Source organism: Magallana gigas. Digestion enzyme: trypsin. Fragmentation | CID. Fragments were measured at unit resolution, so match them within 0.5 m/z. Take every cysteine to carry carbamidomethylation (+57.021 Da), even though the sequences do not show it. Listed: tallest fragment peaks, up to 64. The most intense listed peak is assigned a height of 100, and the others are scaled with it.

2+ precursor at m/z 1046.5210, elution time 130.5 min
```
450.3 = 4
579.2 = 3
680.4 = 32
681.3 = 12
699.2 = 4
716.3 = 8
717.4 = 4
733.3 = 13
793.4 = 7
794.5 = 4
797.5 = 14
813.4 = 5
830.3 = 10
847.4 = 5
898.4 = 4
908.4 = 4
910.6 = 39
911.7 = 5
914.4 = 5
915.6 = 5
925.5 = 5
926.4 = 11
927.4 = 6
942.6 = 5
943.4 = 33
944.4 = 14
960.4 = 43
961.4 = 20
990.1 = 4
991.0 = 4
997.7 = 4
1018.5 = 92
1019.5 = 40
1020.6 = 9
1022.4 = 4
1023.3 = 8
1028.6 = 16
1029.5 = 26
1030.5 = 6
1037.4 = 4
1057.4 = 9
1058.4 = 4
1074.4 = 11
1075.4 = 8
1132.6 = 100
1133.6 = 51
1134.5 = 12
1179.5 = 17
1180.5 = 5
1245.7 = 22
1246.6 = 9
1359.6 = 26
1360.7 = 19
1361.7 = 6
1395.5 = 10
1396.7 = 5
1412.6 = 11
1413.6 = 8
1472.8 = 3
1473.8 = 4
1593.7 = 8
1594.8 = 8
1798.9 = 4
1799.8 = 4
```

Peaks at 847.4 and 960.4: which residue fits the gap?
Gap 113.0: leucine or isoleucine (L/I), residue mass 113.1.

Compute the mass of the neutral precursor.
2091.027 Da, which is the difference m/z − 1.00728 multiplied by 2.

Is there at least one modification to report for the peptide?
No, nothing to report.

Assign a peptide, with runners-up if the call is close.
DFENNLNINPQITEGVFK - 0.99

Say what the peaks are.
450.3 [y4] | 579.2 [y5] | 680.4 [y6] | 793.4 [y7] | 1018.5 [y9] | 1132.6 [y10] | 1245.7 [y11] | 1359.6 [y12] | 1472.8 [y13] | 915.6 [y16^2] | 733.3 [b6] | 847.4 [b7] | 960.4 [b8] | 1074.4 [b9] | 1412.6 [b12] | 1798.9 [b16] | 716.3 [b6-17] | 830.3 [b7-17] | 943.4 [b8-17] | 1057.4 [b9-17] | 1037.4 [precursor-18^2] | 681.3 [y6 iso1] | 717.4 [b6-17 iso1] | 794.5 [y7 iso1] | 944.4 [b8-17 iso1] | 961.4 [b8 iso1] | 1019.5 [y9 iso1] | 1058.4 [b9-17 iso1] | 1075.4 [b9 iso1] | 1133.6 [y10 iso1] | 1246.6 [y11 iso1] | 1360.7 [y12 iso1] | 1413.6 [b12 iso1] | 1473.8 [y13 iso1] | 1799.8 [b16 iso1]

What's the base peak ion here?
m/z 1132.6 corresponds to y10, i.e. the last 10 residues (NPQITEGVFK), charge 1+.

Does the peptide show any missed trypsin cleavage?
Zero.

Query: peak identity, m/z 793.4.
Peak at m/z 793.4, assigned y7: the last 7 residues (ITEGVFK), charge 1+.